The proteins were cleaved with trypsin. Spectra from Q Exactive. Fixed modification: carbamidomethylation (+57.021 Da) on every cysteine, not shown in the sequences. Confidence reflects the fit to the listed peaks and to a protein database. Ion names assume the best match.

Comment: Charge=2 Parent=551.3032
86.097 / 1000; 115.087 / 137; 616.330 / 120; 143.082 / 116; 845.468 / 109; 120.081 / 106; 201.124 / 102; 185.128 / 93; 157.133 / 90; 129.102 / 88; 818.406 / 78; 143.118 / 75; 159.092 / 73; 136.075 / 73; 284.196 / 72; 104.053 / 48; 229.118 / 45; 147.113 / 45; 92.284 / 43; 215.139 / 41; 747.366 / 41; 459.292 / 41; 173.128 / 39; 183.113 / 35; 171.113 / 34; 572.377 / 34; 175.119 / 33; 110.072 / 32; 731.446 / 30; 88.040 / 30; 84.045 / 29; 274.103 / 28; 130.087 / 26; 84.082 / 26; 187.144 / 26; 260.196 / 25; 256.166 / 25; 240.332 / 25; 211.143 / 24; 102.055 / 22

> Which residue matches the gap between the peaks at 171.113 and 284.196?
The distance between the peaks is 113.083, which fits the residue mass of leucine or isoleucine (L/I), 113.084.

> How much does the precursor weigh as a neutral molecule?
Result 1100.592 Da; calc: (m/z − 1.00728) × 2.

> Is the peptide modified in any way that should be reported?
The answer is no.

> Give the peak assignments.
y1 +K = 147.11 | y2 +L = 260.20 | y6 = 616.33 | y7 +M = 747.37 | y8 +A = 818.41 | b2 +GL = 171.11 | b3 +I = 284.20 | y1-H2O = 129.10 | y1-NH3 = 130.09 | a2 = 143.12 | int IA-CO = 157.13 | int SL-CO = 173.13 | int SL-H2O = 183.11 | int IA = 185.13 | int SL = 201.12 | immonium K-NH3 = 84.08 | immonium L/I = 86.10 | immonium D = 88.04 | immonium M = 104.05

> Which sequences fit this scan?
GLIAMPDGSLK
ID confidence: 0.99
Looks chimeric with: AALDSAIAQLK, 2+, precursor 550.82. Ions: b2 = 143.08 | b3 = 256.17 | y4 = 459.29 | y5 = 572.38 | y8 = 845.47